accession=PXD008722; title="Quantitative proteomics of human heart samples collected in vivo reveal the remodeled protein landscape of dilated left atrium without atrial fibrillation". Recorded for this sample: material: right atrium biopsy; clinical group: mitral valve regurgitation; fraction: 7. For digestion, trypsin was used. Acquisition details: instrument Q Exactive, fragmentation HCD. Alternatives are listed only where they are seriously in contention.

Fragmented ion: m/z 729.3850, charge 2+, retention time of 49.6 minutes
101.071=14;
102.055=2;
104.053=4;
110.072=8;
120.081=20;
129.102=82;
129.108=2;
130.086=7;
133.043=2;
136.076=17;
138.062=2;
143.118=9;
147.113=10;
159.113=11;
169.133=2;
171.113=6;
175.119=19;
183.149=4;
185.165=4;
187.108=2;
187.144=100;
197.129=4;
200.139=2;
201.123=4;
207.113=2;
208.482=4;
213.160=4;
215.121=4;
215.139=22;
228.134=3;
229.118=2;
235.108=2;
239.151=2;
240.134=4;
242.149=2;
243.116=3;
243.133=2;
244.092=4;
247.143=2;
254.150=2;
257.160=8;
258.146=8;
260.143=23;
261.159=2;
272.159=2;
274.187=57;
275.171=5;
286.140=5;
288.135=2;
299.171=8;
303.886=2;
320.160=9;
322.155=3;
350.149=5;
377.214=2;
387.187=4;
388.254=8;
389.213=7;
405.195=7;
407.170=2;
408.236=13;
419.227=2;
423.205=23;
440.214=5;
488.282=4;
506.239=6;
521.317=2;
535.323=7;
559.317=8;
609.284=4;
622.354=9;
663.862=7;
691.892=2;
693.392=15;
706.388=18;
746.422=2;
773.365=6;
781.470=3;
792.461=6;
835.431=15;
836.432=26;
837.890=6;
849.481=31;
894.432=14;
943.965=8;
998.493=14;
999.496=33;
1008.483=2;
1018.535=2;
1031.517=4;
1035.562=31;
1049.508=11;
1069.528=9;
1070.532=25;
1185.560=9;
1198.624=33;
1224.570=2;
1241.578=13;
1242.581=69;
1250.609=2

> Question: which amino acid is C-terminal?
Lysine (K).

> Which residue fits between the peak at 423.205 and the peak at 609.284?
The gap comes to 186.079. The residue that fits is tryptophan (W), residue mass 186.079.

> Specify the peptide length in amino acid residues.
12 residues.

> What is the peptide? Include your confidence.
MKYWGVASFLQK [very strong]

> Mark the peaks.
* 147.11 = y1
* 275.17 = y2
* 388.25 = y3
* 535.32 = y4
* 622.35 = y5
* 693.39 = y6
* 792.46 = y7
* 849.48 = y8
* 1035.56 = y9
* 1198.62 = y10
* 663.86 = y11^2
* 260.14 = b2
* 423.21 = b3
* 609.28 = b4
* 129.10 = y1-H2O
* 130.09 = y1-NH3
* 257.16 = y2-H2O
* 258.15 = y2-NH3
* 1018.54 = y9-NH3
* 243.12 = b2-NH3
* 405.20 = b3-H2O
* 228.13 = int. GVA
* 407.17 = int. YWG
* 419.23 = int. ASFL
* 506.24 = int. YWGV
* 101.07 = imm Q
* 104.05 = imm M
* 120.08 = imm F
* 136.08 = imm Y
Likely co-fragmented peptide: TLGDAYEFAVDVR/2 at m/z 728.36, with y1 175.12, b2 215.14, b3 272.16, y2 274.19, b4 387.19, y3 389.21, y4 488.28, y5 559.32, y6 706.39, y7 835.43, y8 998.49, y9 1069.53, y11 1241.58